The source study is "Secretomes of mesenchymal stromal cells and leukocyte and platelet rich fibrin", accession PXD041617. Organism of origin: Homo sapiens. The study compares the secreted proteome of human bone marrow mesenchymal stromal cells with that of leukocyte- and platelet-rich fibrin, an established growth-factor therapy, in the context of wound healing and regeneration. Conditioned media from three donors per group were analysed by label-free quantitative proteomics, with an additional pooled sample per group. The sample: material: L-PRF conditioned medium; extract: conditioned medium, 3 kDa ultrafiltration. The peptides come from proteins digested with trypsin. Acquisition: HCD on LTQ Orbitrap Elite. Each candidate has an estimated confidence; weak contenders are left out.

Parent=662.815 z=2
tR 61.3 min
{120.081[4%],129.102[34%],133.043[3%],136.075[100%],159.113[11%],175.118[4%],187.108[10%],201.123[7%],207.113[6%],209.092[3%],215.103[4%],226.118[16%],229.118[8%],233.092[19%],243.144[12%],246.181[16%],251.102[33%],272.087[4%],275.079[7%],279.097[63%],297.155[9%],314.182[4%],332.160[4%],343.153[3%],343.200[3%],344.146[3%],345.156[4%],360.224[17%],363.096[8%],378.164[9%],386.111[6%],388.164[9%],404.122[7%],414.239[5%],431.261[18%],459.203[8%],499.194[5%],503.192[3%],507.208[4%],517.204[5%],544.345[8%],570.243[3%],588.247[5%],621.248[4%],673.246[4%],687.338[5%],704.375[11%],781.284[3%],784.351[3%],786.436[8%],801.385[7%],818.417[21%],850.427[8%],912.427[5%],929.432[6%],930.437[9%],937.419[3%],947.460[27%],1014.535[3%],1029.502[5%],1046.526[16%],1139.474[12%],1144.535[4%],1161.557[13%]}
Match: YDVENC[+57.0215]LANKV
Match probability: 0.99
PTMs: carbamidomethylation on C6 | Molecular formula: C56H89N15O20S | Calculated mass: 1323.6129 Da | Intensity explained: 72% | Backbone bonds with an ion: 9 of 10 | Source protein: Alpha-2-macroglobulin (A2M, P01023) | Position in protein: 558-568 | Neutral mass: 1323.615 Da
Annotation: y2 (246.181), y3 (360.224), y4 (431.261), y5 (544.345), y6 (704.375), y7 (818.417), y8 (947.460), y9 (1046.526), y10 (1161.557), b2 (279.097), b3 (378.164), b4 (507.208), b5 (621.248), b6 (781.284), y3-NH3 (343.200), y4-NH3 (414.239), y7-NH3 (801.385), y8-NH3 (930.437), y9-NH3 (1029.502), y10-NH3 (1144.535), a2 (251.102), internal DV-CO (187.108), internal VE-CO (201.123), internal DV (215.103), internal VE (229.118), internal NK (243.144), internal NC[+57.0215] (275.079), internal ANK (314.182), internal DVE (344.146), internal C[+57.0215]LA (345.156), internal ENC[+57.0215]-H2O (386.111), internal NC[+57.0215]L (388.164), internal ENC[+57.0215] (404.122), internal NC[+57.0215]LA (459.203), internal VENC[+57.0215] (503.192), internal ENC[+57.0215]L (517.204), imm(C(cam)) (133.043), imm(Y) (136.075)